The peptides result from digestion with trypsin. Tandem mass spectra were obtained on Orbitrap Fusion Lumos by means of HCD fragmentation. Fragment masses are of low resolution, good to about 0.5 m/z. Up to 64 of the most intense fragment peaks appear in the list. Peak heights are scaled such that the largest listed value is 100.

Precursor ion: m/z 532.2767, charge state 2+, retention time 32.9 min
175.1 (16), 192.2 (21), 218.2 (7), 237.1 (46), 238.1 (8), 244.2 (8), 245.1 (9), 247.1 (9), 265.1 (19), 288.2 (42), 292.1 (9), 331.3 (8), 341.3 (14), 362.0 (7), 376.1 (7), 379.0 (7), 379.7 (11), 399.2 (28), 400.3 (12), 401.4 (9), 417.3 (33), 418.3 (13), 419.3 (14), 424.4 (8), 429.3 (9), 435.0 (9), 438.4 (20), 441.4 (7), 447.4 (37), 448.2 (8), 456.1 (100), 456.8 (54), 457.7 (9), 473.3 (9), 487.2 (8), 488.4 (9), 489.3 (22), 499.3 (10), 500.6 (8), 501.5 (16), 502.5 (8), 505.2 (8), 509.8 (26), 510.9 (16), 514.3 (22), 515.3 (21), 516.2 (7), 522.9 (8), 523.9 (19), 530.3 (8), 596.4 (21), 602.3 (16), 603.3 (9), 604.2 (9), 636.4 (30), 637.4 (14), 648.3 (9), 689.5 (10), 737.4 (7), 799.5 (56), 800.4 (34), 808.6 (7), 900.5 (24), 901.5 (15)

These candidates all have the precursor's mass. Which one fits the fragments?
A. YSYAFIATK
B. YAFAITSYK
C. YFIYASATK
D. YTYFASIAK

D

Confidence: firm
Ions assigned: y2 at 218.2 | a2 at 237.1 | b2-H2O at 247.1 | b2 at 265.1 | y3 at 331.3 | y4 at 418.3 | y5 at 489.3 | y6 at 636.4 | y6 isotope at 637.4 | y7 at 799.5 | y7 isotope at 800.4 | y8 at 900.5 | y8 isotope at 901.5